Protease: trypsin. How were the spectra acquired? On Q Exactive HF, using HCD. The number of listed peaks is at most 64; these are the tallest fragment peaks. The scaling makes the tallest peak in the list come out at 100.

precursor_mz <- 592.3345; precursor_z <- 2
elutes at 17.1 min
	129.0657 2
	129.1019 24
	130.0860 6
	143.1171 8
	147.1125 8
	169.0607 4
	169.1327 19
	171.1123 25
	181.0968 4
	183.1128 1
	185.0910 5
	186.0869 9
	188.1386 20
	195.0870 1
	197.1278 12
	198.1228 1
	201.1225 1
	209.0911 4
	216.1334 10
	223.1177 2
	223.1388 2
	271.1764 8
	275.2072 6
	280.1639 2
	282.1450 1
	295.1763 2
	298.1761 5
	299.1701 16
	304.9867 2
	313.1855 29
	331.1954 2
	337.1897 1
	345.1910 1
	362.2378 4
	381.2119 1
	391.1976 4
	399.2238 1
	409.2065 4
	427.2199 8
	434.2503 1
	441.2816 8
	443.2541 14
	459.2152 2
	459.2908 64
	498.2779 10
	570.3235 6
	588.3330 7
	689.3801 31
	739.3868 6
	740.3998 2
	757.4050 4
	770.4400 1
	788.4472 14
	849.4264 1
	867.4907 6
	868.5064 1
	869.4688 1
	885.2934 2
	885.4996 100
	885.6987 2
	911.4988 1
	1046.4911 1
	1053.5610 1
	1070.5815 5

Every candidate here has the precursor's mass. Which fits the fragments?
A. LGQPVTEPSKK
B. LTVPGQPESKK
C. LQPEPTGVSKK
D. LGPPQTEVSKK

The answer is LGQPVTEPSKK, option A. Matched b and y ions per candidate: 13 for A, 5 for B, 4 for C and 5 for D.

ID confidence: confident
Assigned peaks: 885.4996 y8 | 459.2908 y4 | 689.3801 y6 | 313.1855 int(PSK) | 171.1123 b2 | 129.1019 y1-H2O | 188.1386 int(SK-CO) | 169.1327 int(PV-CO) | 299.1701 b3 | 788.4472 y7 | 443.2541 y8²⁺ | 197.1278 int(PV) | 498.2779 y9-H2O²⁺ | 216.1334 int(SK) | 186.0869 int(GQ) | 147.1125 y1 | 271.1764 a3 | 427.2199 int(PVTE) | 143.1171 a2 | 441.2816 y4-H2O | 588.3330 y5 | 570.3235 y5-H2O | 275.2072 y2 | 130.0860 y1-NH3 | 867.4907 y8-H2O | 1070.5815 y10 | 298.1761 int(PVT) | 185.0910 int(PS) | 362.2378 y3 | 295.1763 int(PSK-H2O) | 280.1639 int(PVT-H2O) | 770.4400 y7-H2O | 434.2503 y8-H2O²⁺ | 198.1228 int(SK-H2O) | 1053.5610 y10-NH3 | 183.1128 int(VT-H2O) | 201.1225 int(VT) | 282.1450 b3-NH3 | 345.1910 y6²⁺